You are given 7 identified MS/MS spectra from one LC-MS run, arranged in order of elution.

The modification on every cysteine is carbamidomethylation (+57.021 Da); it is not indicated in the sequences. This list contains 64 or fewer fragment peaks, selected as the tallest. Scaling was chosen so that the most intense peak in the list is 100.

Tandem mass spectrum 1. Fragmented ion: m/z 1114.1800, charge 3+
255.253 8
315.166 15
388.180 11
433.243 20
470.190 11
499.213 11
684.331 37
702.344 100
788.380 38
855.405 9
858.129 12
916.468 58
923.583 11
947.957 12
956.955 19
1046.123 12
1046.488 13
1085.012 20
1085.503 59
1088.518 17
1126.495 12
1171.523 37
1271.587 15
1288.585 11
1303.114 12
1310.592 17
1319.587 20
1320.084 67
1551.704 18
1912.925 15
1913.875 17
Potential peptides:
* VSQGSKDPAEGDGAQPEETPRDGDKPEETQGK with an M+1 precursor: strong
Mods: none; Molecular formula: C135H215N41O58; From protein: Neutral alpha-glucosidase AB (GANAB, Q14697)
Assigned peaks: 433.243 -> y4, 788.380 -> y7, 916.468 -> y8, 1088.518 -> y10, 1912.925 -> y17, 956.955 -> y17^2, 1085.012 -> y20^2, 1319.587 -> y25^2, 315.166 -> b3, 702.344 -> b7, 1171.523 -> b12, 1126.495 -> b22^2, 947.957 -> y17-H2O^2, 1310.592 -> y25-H2O^2, 684.331 -> b7-H2O, 388.180 -> GSKD internal, 470.190 -> PAEGD internal, 1320.084 -> y25^2 isotope

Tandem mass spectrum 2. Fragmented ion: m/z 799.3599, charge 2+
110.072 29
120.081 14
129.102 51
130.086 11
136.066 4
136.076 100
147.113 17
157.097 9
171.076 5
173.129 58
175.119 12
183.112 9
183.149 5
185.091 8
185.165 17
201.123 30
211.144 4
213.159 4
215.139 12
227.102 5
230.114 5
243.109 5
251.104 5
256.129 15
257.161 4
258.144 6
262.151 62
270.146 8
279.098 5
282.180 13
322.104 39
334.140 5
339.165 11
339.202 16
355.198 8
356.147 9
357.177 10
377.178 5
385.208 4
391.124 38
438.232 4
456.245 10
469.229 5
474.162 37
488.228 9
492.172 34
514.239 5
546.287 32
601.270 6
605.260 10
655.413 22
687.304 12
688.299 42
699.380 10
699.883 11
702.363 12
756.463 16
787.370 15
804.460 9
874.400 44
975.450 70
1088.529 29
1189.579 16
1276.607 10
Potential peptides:
* [+43.0058]-DYSTLTSVSSHDSR: very strong
Mods: carbamylation on the N-terminus; Molecular formula: C64H100N20O28; Precursor error: +2.3 ppm; From protein: Integrin beta-4 (ITGB4, P16144)
Assigned peaks: 175.119 -> y1, 262.151 -> y2, 377.178 -> y3, 514.239 -> y4, 601.270 -> y5, 688.299 -> y6, 787.370 -> y7, 874.400 -> y8, 975.450 -> y9, 488.228 -> y9^2, 1088.529 -> y10, 1189.579 -> y11, 1276.607 -> y12, 322.104 -> b2, 391.124 -> b3-H2O, 492.172 -> b4-H2O, 605.260 -> b5-H2O, 215.139 -> TL internal, 251.104 -> YS internal, 110.072 -> imm(H), 136.076 -> imm(Y)

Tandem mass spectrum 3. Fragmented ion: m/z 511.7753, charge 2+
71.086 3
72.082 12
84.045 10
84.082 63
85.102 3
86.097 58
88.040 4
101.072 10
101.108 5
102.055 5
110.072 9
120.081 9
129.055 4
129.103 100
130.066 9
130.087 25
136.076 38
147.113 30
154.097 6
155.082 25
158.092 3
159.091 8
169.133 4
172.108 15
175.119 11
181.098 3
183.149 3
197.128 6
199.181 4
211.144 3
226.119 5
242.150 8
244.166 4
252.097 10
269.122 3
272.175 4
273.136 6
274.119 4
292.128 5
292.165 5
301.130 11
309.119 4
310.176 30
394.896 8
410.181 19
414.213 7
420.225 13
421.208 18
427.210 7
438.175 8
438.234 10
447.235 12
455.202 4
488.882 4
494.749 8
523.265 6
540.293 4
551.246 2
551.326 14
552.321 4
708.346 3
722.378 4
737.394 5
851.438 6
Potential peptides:
* [+43.0058]-KNWIQYK: very strong
Mods: carbamylation on the N-terminus; Molecular formula: C48H71N13O12; Precursor error: +1.5 ppm; From protein: Fibrinogen gamma chain (FGG, P02679)
Assigned peaks: 147.113 -> y1, 310.176 -> y2, 438.234 -> y3, 737.394 -> y5, 851.438 -> y6, 172.108 -> b1, 129.103 -> y1-H2O, 130.087 -> y1-NH3, 292.165 -> y2-H2O, 420.225 -> y3-H2O, 421.208 -> y3-NH3, 269.122 -> b2-NH3, 455.202 -> b3-NH3, 414.213 -> NWI internal, 84.045 -> imm(Q-NH3), 84.082 -> imm(K-NH3), 86.097 -> imm(L/I), 101.072 -> imm(Q), 101.108 -> imm(K), 136.076 -> imm(Y), 159.091 -> imm(W)

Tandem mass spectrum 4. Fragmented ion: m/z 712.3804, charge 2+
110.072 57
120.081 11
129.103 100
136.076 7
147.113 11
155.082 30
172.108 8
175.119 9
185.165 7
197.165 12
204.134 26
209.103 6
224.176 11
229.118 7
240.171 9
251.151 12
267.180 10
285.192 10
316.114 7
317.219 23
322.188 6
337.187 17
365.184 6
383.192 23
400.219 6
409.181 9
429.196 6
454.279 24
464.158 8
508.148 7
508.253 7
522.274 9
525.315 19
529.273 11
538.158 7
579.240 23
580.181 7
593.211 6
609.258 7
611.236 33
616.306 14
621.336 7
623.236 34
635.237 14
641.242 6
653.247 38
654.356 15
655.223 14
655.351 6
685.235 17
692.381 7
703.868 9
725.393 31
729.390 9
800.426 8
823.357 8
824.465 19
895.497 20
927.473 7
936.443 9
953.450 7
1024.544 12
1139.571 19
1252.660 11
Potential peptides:
* [+43.0058]-KLDEAVAEAHLGK: very strong
Mods: carbamylation on the N-terminus; Molecular formula: C61H102N18O21; Precursor error: -0.3 ppm; From protein: Adenosylhomocysteinase (AHCY, P23526)
Assigned peaks: 147.113 -> y1, 204.134 -> y2, 317.219 -> y3, 454.279 -> y4, 525.315 -> y5, 654.356 -> y6, 725.393 -> y7, 824.465 -> y8, 895.497 -> y9, 1024.544 -> y10, 1139.571 -> y11, 1252.660 -> y12, 172.108 -> b1, 285.192 -> b2, 400.219 -> b3, 129.103 -> y1-H2O, 267.180 -> b2-H2O, 383.192 -> b3-NH3, 953.450 -> b9-NH3, 703.868 -> precursor-NH3^2, 316.114 -> DEA internal, 322.188 -> AHL internal, 409.181 -> AEAH internal, 429.196 -> LDEA internal, 110.072 -> imm(H)

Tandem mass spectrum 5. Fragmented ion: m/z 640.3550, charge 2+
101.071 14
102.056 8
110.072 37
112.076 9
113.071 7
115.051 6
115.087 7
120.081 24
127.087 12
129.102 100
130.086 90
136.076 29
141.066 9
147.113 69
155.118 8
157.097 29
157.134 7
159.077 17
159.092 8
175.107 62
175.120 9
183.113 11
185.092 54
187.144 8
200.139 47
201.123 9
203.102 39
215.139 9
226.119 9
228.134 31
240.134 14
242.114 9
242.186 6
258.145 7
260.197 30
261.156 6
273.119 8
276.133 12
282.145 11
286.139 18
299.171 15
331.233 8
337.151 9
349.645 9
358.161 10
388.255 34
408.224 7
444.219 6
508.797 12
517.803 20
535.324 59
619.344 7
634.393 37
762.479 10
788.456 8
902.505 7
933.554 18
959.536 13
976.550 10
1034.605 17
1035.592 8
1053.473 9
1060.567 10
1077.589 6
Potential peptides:
* [+43.0058]-TTTGNKVFGALK: very strong
Mods: carbamylation on the N-terminus; Molecular formula: C56H94N16O18; Precursor error: +1.8 ppm; From protein: Large ribosomal subunit protein uL18 (RPL5, P46777)
Assigned peaks: 147.113 -> y1, 260.197 -> y2, 331.233 -> y3, 388.255 -> y4, 535.324 -> y5, 634.393 -> y6, 933.554 -> y9, 1034.605 -> y10, 517.803 -> y10^2, 129.102 -> y1-H2O, 130.086 -> y1-NH3, 242.186 -> y2-H2O, 508.797 -> y10-H2O^2, 273.119 -> TGN internal, 276.133 -> FGA internal, 120.081 -> imm(F)

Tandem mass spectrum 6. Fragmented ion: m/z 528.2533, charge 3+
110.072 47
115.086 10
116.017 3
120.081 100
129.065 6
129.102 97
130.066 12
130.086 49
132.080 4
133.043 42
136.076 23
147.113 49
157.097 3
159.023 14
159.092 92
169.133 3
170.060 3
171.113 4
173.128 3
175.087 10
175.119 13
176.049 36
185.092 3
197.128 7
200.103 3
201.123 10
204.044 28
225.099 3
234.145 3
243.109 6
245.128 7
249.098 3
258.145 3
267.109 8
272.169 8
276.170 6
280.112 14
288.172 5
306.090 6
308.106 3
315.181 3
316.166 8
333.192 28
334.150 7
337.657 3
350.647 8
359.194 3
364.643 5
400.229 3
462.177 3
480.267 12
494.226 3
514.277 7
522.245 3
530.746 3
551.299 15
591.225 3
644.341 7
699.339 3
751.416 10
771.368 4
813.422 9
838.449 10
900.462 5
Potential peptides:
* [+43.0058]-CFKEHSSLAFWK: very strong
Mods: carbamylation on the N-terminus; Molecular formula: C73H103N19O19S; Precursor error: -1.1 ppm; From protein: Beta-2-glycoprotein 1 (APOH, P02749)
Assigned peaks: 147.113 -> y1, 333.192 -> y2, 480.267 -> y3, 551.299 -> y4, 751.416 -> y6, 838.449 -> y7, 204.044 -> b1, 129.102 -> y1-H2O, 130.086 -> y1-NH3, 315.181 -> y2-H2O, 316.166 -> y2-NH3, 462.177 -> b3-NH3, 591.225 -> b4-NH3, 364.643 -> b5-NH3^2, 176.049 -> a1, 522.245 -> precursor-H2O^3, 173.128 -> SL-CO internal, 201.123 -> SL internal, 225.099 -> HS internal, 249.098 -> EH-H2O internal, 258.145 -> KE internal, 267.109 -> EH internal, 276.170 -> FK internal, 359.194 -> SSLA internal, 110.072 -> imm(H), 120.081 -> imm(F), 133.043 -> imm(C(cam)), 159.092 -> imm(W)

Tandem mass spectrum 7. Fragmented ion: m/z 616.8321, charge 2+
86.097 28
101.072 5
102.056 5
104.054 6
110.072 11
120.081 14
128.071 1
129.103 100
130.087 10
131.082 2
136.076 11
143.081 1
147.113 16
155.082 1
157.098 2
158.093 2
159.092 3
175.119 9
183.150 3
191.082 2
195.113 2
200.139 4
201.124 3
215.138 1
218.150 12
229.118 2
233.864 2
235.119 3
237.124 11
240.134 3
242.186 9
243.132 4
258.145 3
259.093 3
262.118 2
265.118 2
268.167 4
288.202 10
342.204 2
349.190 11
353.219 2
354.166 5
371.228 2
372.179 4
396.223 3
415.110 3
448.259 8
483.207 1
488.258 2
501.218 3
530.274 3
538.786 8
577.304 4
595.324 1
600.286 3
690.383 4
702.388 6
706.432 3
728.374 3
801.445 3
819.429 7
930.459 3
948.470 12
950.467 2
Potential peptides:
* [+43.0058]-LKEEIEVMAK: very strong
Mods: carbamylation on the N-terminus; Molecular formula: C53H93N13O18S; Precursor error: +1.2 ppm; From protein: CAAX prenyl protease 1 homolog (ZMPSTE24, O75844)
Assigned peaks: 147.113 -> y1, 218.150 -> y2, 349.190 -> y3, 448.259 -> y4, 577.304 -> y5, 690.383 -> y6, 819.429 -> y7, 948.470 -> y8, 538.786 -> y9^2, 157.098 -> b1, 130.087 -> y1-NH3, 200.139 -> y2-H2O, 201.124 -> y2-NH3, 930.459 -> y8-H2O, 530.274 -> y9-NH3^2, 268.167 -> b2-NH3, 396.223 -> b3-H2O, 129.103 -> a1, 215.138 -> EI-CO internal, 229.118 -> EV internal, 240.134 -> KE-H2O internal, 243.132 -> EI internal, 258.145 -> KE internal, 259.093 -> EE internal, 342.204 -> IEV internal, 354.166 -> EEI-H2O internal, 372.179 -> EEI internal, 501.218 -> EEIE internal, 86.097 -> imm(L/I), 102.056 -> imm(E), 104.054 -> imm(M)

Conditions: The origin of the sample is Homo sapiens. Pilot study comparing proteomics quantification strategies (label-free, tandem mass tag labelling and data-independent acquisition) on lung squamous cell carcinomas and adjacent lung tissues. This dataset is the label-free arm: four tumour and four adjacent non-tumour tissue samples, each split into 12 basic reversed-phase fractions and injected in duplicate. Sample details: material: lung tissue; clinical group: lung squamous cell carcinoma tumor; method: label-free LC-MS/MS, Q Exactive, basic reversed-phase fractionation; fraction: bRPLC fraction 06. Digestion of the proteins employed trypsin. Fragmentation | HCD.